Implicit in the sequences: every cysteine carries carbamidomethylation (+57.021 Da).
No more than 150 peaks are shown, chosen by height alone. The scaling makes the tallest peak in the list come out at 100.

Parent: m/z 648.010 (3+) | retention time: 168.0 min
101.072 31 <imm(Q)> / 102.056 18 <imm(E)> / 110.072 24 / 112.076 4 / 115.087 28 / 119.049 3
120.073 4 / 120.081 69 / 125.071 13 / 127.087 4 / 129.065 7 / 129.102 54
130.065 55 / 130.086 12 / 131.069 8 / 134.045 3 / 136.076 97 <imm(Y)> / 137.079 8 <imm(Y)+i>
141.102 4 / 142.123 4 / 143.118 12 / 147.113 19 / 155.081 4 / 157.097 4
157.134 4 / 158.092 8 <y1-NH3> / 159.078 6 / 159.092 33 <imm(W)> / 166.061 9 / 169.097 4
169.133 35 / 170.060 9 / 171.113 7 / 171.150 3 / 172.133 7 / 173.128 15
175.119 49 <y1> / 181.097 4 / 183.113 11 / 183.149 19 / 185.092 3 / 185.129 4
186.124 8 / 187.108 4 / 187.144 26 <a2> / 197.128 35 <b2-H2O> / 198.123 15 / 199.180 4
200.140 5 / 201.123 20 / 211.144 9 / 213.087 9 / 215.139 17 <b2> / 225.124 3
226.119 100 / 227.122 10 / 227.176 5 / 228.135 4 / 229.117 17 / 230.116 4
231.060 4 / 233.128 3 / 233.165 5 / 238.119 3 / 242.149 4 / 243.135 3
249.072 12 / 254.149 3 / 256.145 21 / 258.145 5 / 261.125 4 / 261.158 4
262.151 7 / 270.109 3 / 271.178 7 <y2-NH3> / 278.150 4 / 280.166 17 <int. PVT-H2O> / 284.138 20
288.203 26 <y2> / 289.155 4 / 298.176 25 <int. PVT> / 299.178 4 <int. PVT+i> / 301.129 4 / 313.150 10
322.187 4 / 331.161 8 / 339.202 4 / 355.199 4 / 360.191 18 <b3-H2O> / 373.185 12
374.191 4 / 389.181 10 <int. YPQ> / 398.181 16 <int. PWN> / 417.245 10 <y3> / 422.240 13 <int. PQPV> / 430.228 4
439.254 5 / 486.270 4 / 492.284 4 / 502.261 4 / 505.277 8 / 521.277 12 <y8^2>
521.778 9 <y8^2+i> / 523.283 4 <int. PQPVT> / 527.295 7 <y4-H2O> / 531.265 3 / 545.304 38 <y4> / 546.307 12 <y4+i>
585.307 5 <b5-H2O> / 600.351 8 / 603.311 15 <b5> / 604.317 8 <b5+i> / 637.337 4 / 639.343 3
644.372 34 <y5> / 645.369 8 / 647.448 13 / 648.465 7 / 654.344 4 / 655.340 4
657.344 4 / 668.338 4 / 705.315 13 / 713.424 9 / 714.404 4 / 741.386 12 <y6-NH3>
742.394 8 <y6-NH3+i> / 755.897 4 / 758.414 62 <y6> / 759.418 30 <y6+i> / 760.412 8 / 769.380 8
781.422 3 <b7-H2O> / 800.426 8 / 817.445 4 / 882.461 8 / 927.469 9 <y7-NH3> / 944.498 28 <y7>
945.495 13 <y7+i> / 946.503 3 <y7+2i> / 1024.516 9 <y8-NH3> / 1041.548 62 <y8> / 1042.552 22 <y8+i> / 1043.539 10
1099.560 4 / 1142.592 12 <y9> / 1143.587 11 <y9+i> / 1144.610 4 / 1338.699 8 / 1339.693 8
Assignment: LTYPQPVTPWNVQELR with an M+1 precursor [0.90]
Modified residues: none; Formula: C90H137N23O25; Share of listed intensity explained: 46%; Protein match: DNA-directed RNA polymerase I subunit RPA1 (POLR1A, O95602); Residues: 466-481; Precursor neutral mass: 1941.008 Da (M+1 peak); Order not fixed by the main ion series: L1-T2, Y3-Q5, P6-V7

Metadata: Sample from Homo sapiens. Sample details: material: peripheral blood mononuclear cells; treatment: inflammatory stimulation; extract: nuclear proteins; method: Q Exactive LC-MS/MS. Enzyme: trypsin. Dissociation method: HCD.